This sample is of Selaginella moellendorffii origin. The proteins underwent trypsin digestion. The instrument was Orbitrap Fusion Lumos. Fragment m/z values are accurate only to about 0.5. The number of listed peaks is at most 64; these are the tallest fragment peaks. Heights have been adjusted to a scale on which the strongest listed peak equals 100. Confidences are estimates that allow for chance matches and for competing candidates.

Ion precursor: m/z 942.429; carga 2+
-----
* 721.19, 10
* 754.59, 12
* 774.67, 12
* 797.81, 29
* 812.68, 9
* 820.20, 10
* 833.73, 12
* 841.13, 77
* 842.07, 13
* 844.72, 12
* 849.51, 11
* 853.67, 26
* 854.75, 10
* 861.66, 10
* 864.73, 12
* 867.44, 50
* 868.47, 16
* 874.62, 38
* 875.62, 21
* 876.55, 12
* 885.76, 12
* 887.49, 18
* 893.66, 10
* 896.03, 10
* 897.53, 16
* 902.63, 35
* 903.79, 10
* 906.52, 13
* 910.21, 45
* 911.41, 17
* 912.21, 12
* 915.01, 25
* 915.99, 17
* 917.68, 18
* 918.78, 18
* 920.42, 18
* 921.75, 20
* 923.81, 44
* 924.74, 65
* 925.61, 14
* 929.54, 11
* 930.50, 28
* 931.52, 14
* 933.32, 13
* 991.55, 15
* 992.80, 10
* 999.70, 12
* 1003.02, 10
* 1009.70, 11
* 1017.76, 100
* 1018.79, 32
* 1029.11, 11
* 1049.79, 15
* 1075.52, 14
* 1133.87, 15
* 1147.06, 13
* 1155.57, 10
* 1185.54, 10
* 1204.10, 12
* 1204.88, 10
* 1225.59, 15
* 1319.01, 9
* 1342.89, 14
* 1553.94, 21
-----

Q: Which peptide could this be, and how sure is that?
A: FAEMSDGEPGGFSLQSKP
How sure: high, 99%

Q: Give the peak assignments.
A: 1017.76 [y10], 833.73 [y16^2], 867.44 [b8], 1225.59 [b12], 1553.94 [b15], 999.70 [y10-H2O], 849.51 [b8-H2O], 868.47 [b8 13C], 1018.79 [y10 13C]

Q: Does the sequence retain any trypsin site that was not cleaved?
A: No missed sites.